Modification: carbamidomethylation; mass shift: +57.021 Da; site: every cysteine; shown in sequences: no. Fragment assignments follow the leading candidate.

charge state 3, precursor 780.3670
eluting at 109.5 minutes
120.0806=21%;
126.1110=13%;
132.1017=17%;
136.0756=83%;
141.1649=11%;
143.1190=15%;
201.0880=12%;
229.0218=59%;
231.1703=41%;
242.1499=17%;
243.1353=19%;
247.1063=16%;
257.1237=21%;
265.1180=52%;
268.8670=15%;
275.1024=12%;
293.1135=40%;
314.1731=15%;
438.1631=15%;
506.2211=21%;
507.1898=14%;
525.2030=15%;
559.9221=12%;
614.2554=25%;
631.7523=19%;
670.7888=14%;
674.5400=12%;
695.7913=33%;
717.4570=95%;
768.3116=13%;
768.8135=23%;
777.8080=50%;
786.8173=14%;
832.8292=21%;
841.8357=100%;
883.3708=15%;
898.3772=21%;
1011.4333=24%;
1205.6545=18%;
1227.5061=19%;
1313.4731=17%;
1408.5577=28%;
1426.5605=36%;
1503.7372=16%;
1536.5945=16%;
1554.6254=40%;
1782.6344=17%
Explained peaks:
m/z 132.10: y1 +L
m/z 231.17: y2 +V
m/z 293.11: b2 +EY
m/z 1313.47: b11
m/z 1426.56: b12 +I
m/z 1554.63: b13 +Q
m/z 777.81: b13^2
m/z 841.84: b14^2 +Q
m/z 898.38: b15^2 +I
m/z 275.10: b2-H2O
m/z 438.16: b3-H2O
m/z 525.20: b4-H2O
m/z 1408.56: b12-H2O
m/z 1536.59: b13-H2O
m/z 768.81: b13-H2O^2
m/z 832.83: b14-H2O^2
m/z 265.12: a2
m/z 201.09: int(EA)
m/z 242.15: int(IQ)
m/z 243.14: int(LE)
m/z 257.12: int(QQ)
m/z 314.17: int(LEA)
m/z 136.08: imm Y
Peptide call: EYYSEADASHCIQQILEAVL, fairly high, 90%
Chemical formula: C102H155N25O36S; Mass error: +0.2 ppm; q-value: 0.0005; Measured neutral mass: 2338.079 Da

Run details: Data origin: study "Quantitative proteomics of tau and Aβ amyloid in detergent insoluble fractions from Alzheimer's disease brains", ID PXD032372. The sample was prepared from Homo sapiens. Digestion of the proteins employed trypsin. Peptides were fragmented with HCD and the spectra were recorded on Orbitrap Eclipse.